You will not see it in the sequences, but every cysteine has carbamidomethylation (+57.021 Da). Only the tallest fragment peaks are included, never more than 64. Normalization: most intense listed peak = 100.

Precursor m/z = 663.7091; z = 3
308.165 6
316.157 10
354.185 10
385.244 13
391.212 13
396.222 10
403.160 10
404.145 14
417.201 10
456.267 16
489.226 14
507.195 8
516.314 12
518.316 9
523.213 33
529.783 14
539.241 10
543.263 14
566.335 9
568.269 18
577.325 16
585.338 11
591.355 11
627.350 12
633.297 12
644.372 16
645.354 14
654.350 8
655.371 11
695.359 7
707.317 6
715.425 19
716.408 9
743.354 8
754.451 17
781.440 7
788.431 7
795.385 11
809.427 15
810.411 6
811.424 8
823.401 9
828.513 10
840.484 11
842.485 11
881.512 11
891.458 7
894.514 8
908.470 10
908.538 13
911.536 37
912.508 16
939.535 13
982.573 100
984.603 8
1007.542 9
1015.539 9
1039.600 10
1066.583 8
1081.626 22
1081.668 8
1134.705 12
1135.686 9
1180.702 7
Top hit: LKQEYFVVAAT[Dehydrated]LQDIIR
Chance of being right: 0.40
Observed mass: 1988.105 Da
Identified fragments:
| m/z | ion |
|---|---|
| 396.222 | int. AT[Dehydrated]LQ |
| 456.267 | y8^2 |
| 516.314 | y4 |
| 627.350 | y5-17 |
| 644.372 | y5 |
| 809.427 | b6 |
| 840.484 | y7 |
| 891.458 | b7-17 |
| 894.514 | y8-17 |
| 908.470 | b7 |
| 911.536 | y8 |
| 982.573 | y9 |
| 1007.542 | b8 |
| 1081.626 | y10 |
| 1180.702 | y11 |

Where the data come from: The sample derives from Mus musculus. The sample: material: sperm from caudal epididymis; time: 8 weeks old; multiplexed genotypes: Tmem232 knockout and wild type. Protease used: trypsin. Measured on timsTOF Pro. Multiply charged fragments may be listed at their singly charged m/z, since the data were charge-deconvoluted.